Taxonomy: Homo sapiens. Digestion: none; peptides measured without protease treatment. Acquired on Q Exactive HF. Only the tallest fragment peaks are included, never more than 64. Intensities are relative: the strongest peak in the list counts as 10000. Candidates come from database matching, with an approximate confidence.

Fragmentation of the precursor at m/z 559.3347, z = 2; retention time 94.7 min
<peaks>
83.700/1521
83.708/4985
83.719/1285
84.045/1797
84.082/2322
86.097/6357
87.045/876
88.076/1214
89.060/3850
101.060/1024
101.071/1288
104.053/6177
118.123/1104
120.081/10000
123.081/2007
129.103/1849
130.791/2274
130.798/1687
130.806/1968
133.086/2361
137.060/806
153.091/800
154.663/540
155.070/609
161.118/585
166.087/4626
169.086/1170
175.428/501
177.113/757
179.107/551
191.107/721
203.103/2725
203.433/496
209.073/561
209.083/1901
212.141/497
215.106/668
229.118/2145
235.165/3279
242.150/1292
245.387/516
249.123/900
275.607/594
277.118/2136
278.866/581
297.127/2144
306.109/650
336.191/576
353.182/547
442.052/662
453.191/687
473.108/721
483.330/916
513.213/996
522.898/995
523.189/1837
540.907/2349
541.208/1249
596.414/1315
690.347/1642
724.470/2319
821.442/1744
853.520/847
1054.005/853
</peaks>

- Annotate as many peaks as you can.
  166.087 (y1), 483.330 (b4), 596.414 (b5), 724.470 (b6), 853.520 (b7), 84.045 (Imm-E-H2O), 84.082 (Imm-K-NH3), 86.097 (Imm-L/I), 101.071 (Imm-Q), 120.081 (Imm-F)

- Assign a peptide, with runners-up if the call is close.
  * KLLQLQEVF - 99%

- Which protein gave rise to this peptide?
  Caspase-2 (CASP2, P42575), residues 289 to 297.

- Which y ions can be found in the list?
  y1.

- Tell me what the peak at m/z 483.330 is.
  m/z 483.330 is assigned as b4, that is, the first 4 residues (KLLQ), charge 1+.

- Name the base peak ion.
  The identity of the m/z 120.081 peak is Imm-F: the immonium ion of phenylalanine.